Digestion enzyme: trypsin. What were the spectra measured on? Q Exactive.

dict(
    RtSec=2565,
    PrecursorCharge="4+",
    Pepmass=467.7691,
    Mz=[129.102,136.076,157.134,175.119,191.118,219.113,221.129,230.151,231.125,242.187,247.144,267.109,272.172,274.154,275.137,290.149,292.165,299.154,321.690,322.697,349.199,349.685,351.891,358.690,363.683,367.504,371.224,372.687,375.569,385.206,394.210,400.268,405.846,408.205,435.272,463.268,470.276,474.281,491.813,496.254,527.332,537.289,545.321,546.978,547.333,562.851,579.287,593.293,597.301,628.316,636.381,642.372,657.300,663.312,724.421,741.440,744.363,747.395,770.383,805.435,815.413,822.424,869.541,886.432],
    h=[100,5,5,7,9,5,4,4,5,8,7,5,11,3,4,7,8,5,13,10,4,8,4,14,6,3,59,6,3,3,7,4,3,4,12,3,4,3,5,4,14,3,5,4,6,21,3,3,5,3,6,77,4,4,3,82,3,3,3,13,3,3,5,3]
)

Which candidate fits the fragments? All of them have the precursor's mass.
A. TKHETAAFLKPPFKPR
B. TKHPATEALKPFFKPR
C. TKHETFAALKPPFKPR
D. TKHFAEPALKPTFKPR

TKHETFAALKPPFKPR, candidate C. b and y ions with a match: 17 for A, 6 for B, 24 for C and 7 for D.

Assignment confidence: very high, 99%
Identified fragments: y1+ at 175.119, FA-CO internal at 191.118, FA internal at 219.113, b2+ at 230.151, LK internal at 242.187, HE internal at 267.109, y2+ at 272.172, b5-H2O++ at 290.149, b5++ at 299.154, y5++ at 322.697, b3-H2O+ at 349.199, y9+++ at 351.891, b6-H2O++ at 363.683, y6++ at 371.224, b6++ at 372.687, y10+++ at 375.569, y3+ at 400.268, b7++ at 408.205, y7++ at 435.272, parent-H2O++++ at 463.268, KPPF internal at 470.276, y8++ at 491.813, b4+ at 496.254, y9++ at 527.332, y14+++ at 546.978, y4+ at 547.333, y10++ at 562.851, b5-H2O+ at 579.287, b5+ at 597.301, y11++ at 636.381, y6-NH3+ at 724.421, y6+ at 741.440, b6+ at 744.363, b7+ at 815.413, y7+ at 869.541